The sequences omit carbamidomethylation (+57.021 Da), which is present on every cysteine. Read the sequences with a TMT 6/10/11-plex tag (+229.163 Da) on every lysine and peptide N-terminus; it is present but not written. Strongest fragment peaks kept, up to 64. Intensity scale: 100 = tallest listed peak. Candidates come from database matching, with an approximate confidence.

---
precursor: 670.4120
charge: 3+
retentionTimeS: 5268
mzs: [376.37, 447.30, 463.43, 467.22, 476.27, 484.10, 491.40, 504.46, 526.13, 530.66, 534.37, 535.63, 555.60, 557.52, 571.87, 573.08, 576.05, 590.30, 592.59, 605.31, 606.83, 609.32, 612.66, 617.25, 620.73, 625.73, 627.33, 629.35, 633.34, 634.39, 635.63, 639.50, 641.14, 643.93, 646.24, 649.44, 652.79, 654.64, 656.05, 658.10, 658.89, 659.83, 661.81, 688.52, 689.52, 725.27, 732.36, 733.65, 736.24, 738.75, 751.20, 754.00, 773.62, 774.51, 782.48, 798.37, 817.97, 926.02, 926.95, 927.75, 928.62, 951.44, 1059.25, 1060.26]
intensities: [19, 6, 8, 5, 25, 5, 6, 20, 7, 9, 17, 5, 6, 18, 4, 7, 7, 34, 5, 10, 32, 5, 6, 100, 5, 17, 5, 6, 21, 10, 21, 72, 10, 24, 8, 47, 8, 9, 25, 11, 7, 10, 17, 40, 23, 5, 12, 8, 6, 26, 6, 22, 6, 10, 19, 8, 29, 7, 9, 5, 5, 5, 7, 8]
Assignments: 376.37 is y1 +K, 463.43 is y2 +S, 534.37 is y3 +A, 633.34 is y4 +V, 732.36 is y5 +V, 590.30 is b6++, 639.50 is b7++ +V, 738.75 is b9++ +VV, 817.97 is b11++ +AS, 634.39 is y4 isotope
First choice: VKGFCQVVVASK (99%)
Elemental formula: C83[13C]12H160N19[15N]3O22S
Precursor error: +1.5 ppm
Explained intensity: 26%
Bond coverage: 6 of 11
Source protein: Solute carrier family 12 member 4 (SLC12A4, Q9UP95)
Position in protein: 758-769
Precursor neutral mass: 2008.214 Da
Residues whose order the peaks leave open: V1-Q6

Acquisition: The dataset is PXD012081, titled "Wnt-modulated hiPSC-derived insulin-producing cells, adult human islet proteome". Species sampled: Homo sapiens. Recorded for this sample: run type: fraction series; material: hiPSC-derived pancreatic endocrine cells and adult pancreatic islets (mixed in TMT pool); extract: basic pH reversed-phase peptide fraction. Enzymatic digestion was performed using trypsin. Acquisition: CID on Orbitrap Fusion. Fragments were measured at unit resolution, so match them within 0.5 m/z.